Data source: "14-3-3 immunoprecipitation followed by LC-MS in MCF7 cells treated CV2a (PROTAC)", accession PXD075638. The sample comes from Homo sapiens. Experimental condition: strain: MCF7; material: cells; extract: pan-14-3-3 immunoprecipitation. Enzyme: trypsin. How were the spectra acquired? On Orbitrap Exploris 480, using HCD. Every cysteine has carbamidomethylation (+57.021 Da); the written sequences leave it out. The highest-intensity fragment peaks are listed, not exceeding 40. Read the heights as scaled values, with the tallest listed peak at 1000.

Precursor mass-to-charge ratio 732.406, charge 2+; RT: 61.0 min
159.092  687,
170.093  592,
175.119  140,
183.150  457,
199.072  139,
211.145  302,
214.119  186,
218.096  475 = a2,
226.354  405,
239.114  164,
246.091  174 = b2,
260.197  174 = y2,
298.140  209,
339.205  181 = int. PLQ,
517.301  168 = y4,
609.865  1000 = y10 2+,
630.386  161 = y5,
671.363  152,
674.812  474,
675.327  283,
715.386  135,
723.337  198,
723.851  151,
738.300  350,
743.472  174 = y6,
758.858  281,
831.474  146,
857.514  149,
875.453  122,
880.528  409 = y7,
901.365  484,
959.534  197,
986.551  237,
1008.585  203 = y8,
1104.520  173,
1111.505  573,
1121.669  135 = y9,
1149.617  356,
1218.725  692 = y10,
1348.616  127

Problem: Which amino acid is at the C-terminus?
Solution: The residue is lysine (K).

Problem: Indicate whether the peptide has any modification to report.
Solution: Modifications to report: none.

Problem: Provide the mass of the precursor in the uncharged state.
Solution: A neutral mass of 1462.797 Da follows from (m/z − 1.00728) × 2.

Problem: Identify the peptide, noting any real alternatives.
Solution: NMPLQHLLEQIK
Match probability: 0.99

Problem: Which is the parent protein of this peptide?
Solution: Desmoplakin (DSP, P15924), residues 408 to 419.